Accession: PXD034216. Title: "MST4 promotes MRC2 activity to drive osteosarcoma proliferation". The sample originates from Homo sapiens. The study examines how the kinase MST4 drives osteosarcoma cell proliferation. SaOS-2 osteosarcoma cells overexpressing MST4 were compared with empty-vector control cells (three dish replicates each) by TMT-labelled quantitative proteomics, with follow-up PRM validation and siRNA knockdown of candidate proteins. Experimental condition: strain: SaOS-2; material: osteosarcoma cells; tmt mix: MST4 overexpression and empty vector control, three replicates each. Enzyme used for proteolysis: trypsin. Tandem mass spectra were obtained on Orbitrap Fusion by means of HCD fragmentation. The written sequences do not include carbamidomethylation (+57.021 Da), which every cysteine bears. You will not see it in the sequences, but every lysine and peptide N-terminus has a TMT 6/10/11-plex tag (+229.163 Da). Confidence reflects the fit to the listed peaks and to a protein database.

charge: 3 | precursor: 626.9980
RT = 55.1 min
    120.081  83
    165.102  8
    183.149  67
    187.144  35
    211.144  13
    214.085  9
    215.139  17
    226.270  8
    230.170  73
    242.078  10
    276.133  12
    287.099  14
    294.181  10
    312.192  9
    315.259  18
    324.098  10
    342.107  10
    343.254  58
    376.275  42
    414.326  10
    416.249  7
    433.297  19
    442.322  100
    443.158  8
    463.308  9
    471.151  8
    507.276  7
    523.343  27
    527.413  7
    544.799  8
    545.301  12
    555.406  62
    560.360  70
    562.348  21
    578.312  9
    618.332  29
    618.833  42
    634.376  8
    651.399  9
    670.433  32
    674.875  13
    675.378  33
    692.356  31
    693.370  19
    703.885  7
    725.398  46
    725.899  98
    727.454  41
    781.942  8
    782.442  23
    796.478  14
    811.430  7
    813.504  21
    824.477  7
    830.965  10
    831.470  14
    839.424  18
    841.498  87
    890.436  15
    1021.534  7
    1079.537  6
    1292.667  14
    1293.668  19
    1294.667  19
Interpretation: YNANFVTFMEGK
Posterior probability: 99%
Competing matches: n/a
PTMs: only the fixed ones; Theoretical neutral mass: 1877.9752 Da; Mass error: -1.6 ppm; Share of listed intensity explained: 19%; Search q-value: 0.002; From protein: Lysine-specific demethylase 2A (KDM2A, Q9Y2K7)
Labelled peaks:
y1: 376.28
y2: 433.30
b2: 507.28
b3: 578.31
b4: 692.36
b5: 839.42
b7-H2O: 1021.53
a5: 811.43
imm(F): 120.08
cleaved tag: 230.17